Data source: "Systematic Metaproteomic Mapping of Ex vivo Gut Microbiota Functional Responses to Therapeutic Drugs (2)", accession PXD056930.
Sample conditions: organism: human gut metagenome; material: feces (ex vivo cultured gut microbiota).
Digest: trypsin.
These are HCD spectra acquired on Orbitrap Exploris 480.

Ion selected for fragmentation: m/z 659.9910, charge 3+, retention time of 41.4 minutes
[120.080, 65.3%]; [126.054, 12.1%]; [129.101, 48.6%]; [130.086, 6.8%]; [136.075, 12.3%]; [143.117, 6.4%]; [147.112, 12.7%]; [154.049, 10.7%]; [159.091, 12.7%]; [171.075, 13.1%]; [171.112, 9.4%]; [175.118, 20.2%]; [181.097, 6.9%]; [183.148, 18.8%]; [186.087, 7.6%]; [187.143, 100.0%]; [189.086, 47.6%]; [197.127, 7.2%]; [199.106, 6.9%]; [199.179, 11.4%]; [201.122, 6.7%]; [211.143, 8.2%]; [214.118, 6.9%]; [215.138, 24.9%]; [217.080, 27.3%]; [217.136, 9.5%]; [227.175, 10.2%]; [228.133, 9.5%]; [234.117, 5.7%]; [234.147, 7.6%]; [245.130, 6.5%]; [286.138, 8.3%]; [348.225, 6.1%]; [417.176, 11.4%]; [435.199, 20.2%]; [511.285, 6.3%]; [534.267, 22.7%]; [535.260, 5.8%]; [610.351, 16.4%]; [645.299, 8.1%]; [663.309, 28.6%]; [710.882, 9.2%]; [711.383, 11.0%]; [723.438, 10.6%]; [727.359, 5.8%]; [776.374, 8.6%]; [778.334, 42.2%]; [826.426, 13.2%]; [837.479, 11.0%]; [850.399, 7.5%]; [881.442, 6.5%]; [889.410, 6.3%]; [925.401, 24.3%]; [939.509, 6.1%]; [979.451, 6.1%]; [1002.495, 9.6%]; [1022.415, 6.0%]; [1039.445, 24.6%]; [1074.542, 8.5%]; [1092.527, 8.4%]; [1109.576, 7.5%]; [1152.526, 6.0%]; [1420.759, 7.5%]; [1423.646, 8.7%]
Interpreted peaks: 175.118 = y1, 435.199 = y3, 534.267 = y4, 663.309 = y5, 778.334 = y6, 925.401 = y7, 1039.445 = y8, 1152.526 = y9, 1423.646 = y12, 776.374 = y13 2+, 881.442 = y15 2+, 217.080 = b2, 727.359 = b7, 826.426 = b8, 939.509 = b9, 645.299 = y5-H2O, 1022.415 = y8-NH3, 189.086 = a2, 286.138 = a3, 183.148 = internal PI-CO, 211.143 = internal PI, 228.133 = internal LN, 511.285 = internal PIKGD, 610.351 = internal PIKGDV, 120.080 = F immonium
Proposed sequence: SEPIKGDVLNFDEVMER, probability 99%
Mods: none
Chemical formula: C85H136N22O30S
Theoretical neutral mass: 1976.9513 Da
Precursor neutral mass: 1976.951 Da
Residues whose order the peaks leave open: S1-E2, P3-I4, G6-D7, M15-E16